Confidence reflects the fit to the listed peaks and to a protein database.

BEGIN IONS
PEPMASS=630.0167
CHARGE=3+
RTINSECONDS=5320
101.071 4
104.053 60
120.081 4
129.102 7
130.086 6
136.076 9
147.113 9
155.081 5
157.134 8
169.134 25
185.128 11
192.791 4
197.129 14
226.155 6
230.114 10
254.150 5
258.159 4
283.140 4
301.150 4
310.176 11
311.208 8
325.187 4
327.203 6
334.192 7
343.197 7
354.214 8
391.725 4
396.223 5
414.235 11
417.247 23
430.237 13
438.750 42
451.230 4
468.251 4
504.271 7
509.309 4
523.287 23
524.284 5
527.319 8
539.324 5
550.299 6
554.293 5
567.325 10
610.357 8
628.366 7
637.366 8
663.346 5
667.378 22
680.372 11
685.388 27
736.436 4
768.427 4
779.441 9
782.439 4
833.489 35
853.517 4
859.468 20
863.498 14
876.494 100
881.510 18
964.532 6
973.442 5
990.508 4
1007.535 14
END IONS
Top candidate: LATQLTGPVMPVR(+0.98)NVYK
Chance of being right: 0.99
Other candidates: none
Modifications: citrullination on R13
Monoisotopic mass: 1887.0288 Da
Protein match: Large ribosomal subunit protein eL13 (RPL13, P26373)
Taxon: Homo sapiens
Residues whose order the peaks leave open: L1-A2, T3-Q4, N14-V15
Peak labels:
- immonium Q, 101.071
- immonium M, 104.053
- y1-18, 129.102
- y1-17, 130.086
- immonium Y, 136.076
- y1, 147.113
- internal GP, 155.081
- a2, 157.134
- internal PV-28, 169.134
- b2, 185.128
- internal PV, 197.129
- internal TQ, 230.114
- internal GPV, 254.150
- internal ATQ-18, 283.140
- internal ATQ, 301.150
- y2, 310.176
- internal TQL-18, 325.187
- internal TQL, 343.197
- internal PVR(+0.98), 354.214
- b4-18, 396.223
- b4, 414.235
- y7-17^2+, 430.237
- y7^2+, 438.750
- y8^2+, 504.271
- b5-18, 509.309
- y4, 523.287
- b5, 527.319
- internal PVR(+0.98)NV, 567.325
- b6-18, 610.357
- b6, 628.366
- y5-17, 663.346
- b7-18, 667.378
- y5, 680.372
- b7, 685.388
- y6, 779.441
- b8, 782.439
- a9, 853.517
- y7-17, 859.468
- b9-18, 863.498
- y7, 876.494
- b9, 881.510
- y8-17, 990.508
- y8, 1007.535

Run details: The sample under study is from Homo sapiens. The sample: material: saliva; clinical group: healthy; fraction: 8. Proteins were cut into peptides with trypsin. Fragmentation by HCD.